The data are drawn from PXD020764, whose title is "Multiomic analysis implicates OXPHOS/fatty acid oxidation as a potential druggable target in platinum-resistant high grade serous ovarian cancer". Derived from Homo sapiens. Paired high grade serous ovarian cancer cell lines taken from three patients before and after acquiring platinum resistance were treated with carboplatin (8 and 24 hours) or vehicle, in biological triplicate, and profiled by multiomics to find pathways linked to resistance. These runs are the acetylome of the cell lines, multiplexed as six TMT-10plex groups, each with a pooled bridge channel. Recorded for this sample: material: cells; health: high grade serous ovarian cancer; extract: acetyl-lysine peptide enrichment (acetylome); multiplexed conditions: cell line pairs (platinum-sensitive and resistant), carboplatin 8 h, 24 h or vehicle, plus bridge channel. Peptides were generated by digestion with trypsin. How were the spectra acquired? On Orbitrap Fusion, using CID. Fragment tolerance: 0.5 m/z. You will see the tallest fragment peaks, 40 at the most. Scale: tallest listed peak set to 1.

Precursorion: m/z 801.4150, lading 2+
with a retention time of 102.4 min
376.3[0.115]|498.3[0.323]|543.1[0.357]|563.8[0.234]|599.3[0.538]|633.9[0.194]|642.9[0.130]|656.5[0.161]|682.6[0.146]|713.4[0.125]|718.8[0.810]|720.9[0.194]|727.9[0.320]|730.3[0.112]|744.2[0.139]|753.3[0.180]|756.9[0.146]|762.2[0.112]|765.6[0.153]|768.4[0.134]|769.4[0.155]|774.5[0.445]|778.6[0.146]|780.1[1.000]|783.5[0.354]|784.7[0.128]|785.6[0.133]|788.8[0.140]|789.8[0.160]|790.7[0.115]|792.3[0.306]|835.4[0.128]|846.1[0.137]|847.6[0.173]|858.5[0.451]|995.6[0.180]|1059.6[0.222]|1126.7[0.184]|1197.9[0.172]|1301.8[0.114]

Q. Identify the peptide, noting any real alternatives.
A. (tmt)-VVDLMAHMASK(ac)E
Certainty: confident, 99%

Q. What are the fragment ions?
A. 498.3 b7^2+, 543.1 b3, 563.8 b8^2+, 599.3 b9^2+, 642.9 b10^2+, 656.5 b4, 727.9 b11^2+, 744.2 y6, 769.4 b5-18, 792.3 precursor-18^2+, 858.5 b6, 995.6 b7, 1059.6 y9, 1126.7 b8, 1197.9 b9

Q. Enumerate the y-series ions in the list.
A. y6 and y9.

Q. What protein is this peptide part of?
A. Glyceraldehyde-3-phosphate dehydrogenase (GAPDH, P04406), residues 324 to 335.

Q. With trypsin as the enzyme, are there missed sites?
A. None were missed.

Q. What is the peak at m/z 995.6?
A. Peak m/z 995.6 -> b7: the first 7 residues (VVDLMAH), charge 1+.